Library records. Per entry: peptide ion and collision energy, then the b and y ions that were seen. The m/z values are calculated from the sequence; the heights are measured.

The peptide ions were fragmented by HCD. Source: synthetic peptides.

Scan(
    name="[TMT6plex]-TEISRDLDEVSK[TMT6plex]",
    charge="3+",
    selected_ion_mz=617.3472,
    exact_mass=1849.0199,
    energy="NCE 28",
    mz=[331.218, 376.276, 408.742, 460.260, 463.308, 466.256, 522.798, 562.376, 573.345, 580.311, 639.349, 644.833, 691.419, 694.367, 695.891, 737.883, 760.412, 806.446, 919.530, 1034.557],
    height=[30, 60, 50, 50, 180, 150, 30, 130, 40, 999, 20, 190, 370, 50, 90, 10, 30, 50, 30, 20],
    assignment=["b1", "y1", "b5^2", "b2", "y2", "b6^2", "b7^2", "y3", "b3", "b8^2", "y9^2", "b9^2", "y4", "b10^2", "y10^2", "b11^2", "y11^2", "y5", "y6", "y7"]
)

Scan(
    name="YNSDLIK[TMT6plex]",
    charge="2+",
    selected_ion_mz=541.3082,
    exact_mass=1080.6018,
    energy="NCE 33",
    mz=[278.114, 365.146, 376.276, 480.173, 489.360, 593.257, 602.444, 717.471, 804.503, 918.546],
    height=[420, 70, 999, 110, 889, 40, 350, 210, 490, 30],
    assignment=["b2", "b3", "y1", "b4", "y2", "b5", "y3", "y4", "y5", "y6"]
)

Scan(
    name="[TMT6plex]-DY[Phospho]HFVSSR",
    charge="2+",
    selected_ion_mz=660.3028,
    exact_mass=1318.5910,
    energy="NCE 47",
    mz=[175.119, 262.151, 345.197, 436.681, 448.251, 488.208, 588.227, 595.320, 725.286, 732.379, 872.354, 971.423, 975.408, 1145.487],
    height=[999, 240, 829, 90, 220, 20, 350, 220, 629, 100, 70, 20, 90, 20],
    assignment=["y1", "y2", "b1", "b4^2", "y4", "y7^2", "b2", "y5", "b3", "y6", "b4", "b5", "y7", "b7"]
)

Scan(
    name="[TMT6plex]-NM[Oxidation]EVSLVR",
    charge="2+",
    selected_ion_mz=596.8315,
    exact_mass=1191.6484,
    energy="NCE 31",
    mz=[175.119, 344.213, 573.372, 620.291, 719.360, 806.392, 919.476, 1018.544],
    height=[999, 250, 250, 250, 125, 250, 375, 250],
    assignment=["y1", "b1", "y5", "b3", "b4", "b5", "b6", "b7"]
)

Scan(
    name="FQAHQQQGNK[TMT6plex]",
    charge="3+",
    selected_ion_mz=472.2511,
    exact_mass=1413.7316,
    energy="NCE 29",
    mz=[276.134, 306.648, 370.677, 376.276, 434.707, 490.319, 534.791, 547.340, 570.310, 612.289, 634.339, 675.399, 740.347, 803.457, 931.516],
    height=[370, 70, 90, 410, 50, 360, 100, 999, 639, 60, 190, 260, 300, 90, 60],
    assignment=["b2", "b5^2", "b6^2", "y1", "b7^2", "y2", "y7^2", "y3", "y8^2", "b5", "y9^2", "y4", "b6", "y5", "y6"]
)

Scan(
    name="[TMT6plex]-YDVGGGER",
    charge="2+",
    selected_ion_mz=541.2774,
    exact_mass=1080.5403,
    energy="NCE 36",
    mz=[175.119, 304.162, 361.183, 393.234, 475.226, 508.260, 574.294, 607.329, 664.350, 689.321, 721.372, 778.393, 907.436],
    height=[579, 70, 70, 120, 130, 909, 999, 150, 180, 240, 200, 330, 330],
    assignment=["y1", "y2", "y3", "b1", "y5", "b2", "y6", "b3", "b4", "y7", "b5", "b6", "b7"]
)

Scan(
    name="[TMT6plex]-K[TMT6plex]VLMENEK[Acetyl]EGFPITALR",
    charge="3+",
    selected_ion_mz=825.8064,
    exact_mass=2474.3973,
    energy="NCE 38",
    mz=[175.119, 288.203, 294.218, 335.716, 343.752, 359.240, 400.294, 460.288, 465.814, 530.335, 573.372, 587.357, 587.428, 651.878, 670.425, 686.497, 736.931, 799.581, 801.452, 817.493, 829.963, 874.515, 903.497, 930.621, 1003.557, 1059.664, 1151.150, 1173.663, 1302.749, 1416.748, 1545.791, 1676.831],
    height=[480, 80, 130, 100, 390, 110, 669, 270, 380, 639, 190, 500, 110, 559, 999, 140, 549, 190, 430, 230, 509, 919, 200, 120, 599, 140, 130, 310, 220, 90, 60, 50],
    assignment=["y1", "y2", "b1^2", "y6^2", "b2^2", "y3", "b3^2", "y4", "b4^2", "b5^2", "y5", "b6^2", "b1", "b7^2", "y6", "b2", "b8^2", "b3", "b9^2", "y7", "b10^2", "y8", "b11^2", "b4", "y9", "b5", "b16^2", "y10", "b7", "y12", "y13", "y14"]
)

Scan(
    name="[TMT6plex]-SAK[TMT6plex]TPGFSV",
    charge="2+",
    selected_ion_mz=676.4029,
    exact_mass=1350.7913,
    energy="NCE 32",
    mz=[205.118, 317.202, 352.187, 388.239, 423.776, 472.302, 500.813, 506.261, 574.347, 607.309, 617.863, 745.497, 846.545, 964.567, 1035.604, 1147.688],
    height=[70, 140, 20, 90, 619, 20, 420, 270, 999, 50, 649, 70, 110, 30, 40, 10],
    assignment=["y2", "b1", "y3", "b2", "b4^2", "b5^2", "b6^2", "y5", "b7^2", "y6", "b8^2", "b3", "b4", "y7", "y8", "b7"]
)

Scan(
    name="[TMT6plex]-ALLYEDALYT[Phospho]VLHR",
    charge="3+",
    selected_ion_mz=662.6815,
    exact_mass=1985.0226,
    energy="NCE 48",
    mz=[175.119, 301.207, 312.178, 414.291, 425.262, 524.330, 527.375, 690.439, 819.481, 934.508, 1005.545],
    height=[420, 579, 140, 969, 140, 130, 999, 270, 90, 370, 60],
    assignment=["y1", "b1", "y2", "b2", "y3", "y4", "b3", "b4", "b5", "b6", "b7"]
)

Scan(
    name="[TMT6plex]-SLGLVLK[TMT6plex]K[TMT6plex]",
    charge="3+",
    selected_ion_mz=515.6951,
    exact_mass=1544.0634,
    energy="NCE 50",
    mz=[317.202, 367.270, 376.276, 423.812, 430.286, 473.347, 487.308, 558.399, 585.405, 600.392, 614.941, 699.460, 733.534, 812.544, 846.618, 945.686, 1115.792],
    height=[659, 20, 539, 40, 260, 30, 999, 50, 20, 839, 10, 420, 70, 110, 60, 30, 10],
    assignment=["b1", "y2^2", "y1", "y3^2", "b2", "y4^2", "b3", "y6^2", "b7^2", "b4", "y7^2", "b5", "y2", "b6", "y3", "y4", "y6"]
)

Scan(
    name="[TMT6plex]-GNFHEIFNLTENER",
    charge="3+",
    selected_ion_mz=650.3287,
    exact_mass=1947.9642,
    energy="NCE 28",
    mz=[175.119, 343.185, 401.235, 407.706, 418.204, 464.248, 537.782, 547.247, 548.303, 594.804, 648.295, 651.346, 685.362, 701.869, 761.379, 814.405, 875.422, 927.489, 1022.490, 1135.574, 1264.617],
    height=[30, 270, 10, 999, 30, 380, 110, 30, 110, 160, 160, 80, 40, 10, 60, 30, 110, 10, 140, 60, 20],
    assignment=["y1", "b4^2", "b2", "b5^2", "y3", "b6^2", "b7^2", "y4", "b3", "b8^2", "y5", "b9^2", "b4", "b10^2", "y6", "b5", "y7", "b6", "y8", "y9", "y10"]
)

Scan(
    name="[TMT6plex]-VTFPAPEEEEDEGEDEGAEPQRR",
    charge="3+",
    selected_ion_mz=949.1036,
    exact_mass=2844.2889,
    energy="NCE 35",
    mz=[175.119, 278.669, 329.239, 343.191, 407.220, 430.286, 471.741, 529.255, 556.331, 577.355, 622.287, 674.407, 686.808, 744.321, 745.445, 808.843, 813.433, 873.364, 937.885, 942.475, 971.540, 1050.933, 1057.502, 1086.452, 1100.583, 1134.978, 1208.512, 1229.625, 1259.036, 1336.096, 1372.609, 1473.695],
    height=[240, 470, 350, 50, 350, 340, 999, 140, 160, 480, 240, 50, 579, 100, 639, 90, 90, 60, 50, 150, 110, 180, 50, 70, 110, 430, 130, 80, 250, 80, 100, 140],
    assignment=["y1", "y4^2", "b1", "y5^2", "y7^2", "b2", "y8^2", "y9^2", "y4", "b3", "y11^2", "b4", "y12^2", "y13^2", "b5", "y14^2", "y7", "y15^2", "y16^2", "y8", "b7", "y18^2", "y9", "y19^2", "b8", "y20^2", "y21^2", "b9", "y22^2", "b22^2", "y12", "b11"]
)

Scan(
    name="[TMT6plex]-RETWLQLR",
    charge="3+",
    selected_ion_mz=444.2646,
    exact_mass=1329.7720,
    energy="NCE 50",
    mz=[175.119, 193.639, 258.161, 288.203, 308.684, 386.271, 401.724, 416.262, 458.266, 515.314, 529.346, 616.362, 715.425, 802.441, 816.473, 945.515],
    height=[999, 280, 90, 190, 130, 70, 60, 200, 10, 40, 210, 70, 50, 50, 30, 20],
    assignment=["y1", "b1^2", "b2^2", "y2", "b3^2", "b1", "b4^2", "y3", "b5^2", "b2", "y4", "b3", "y5", "b4", "y6", "y7"]
)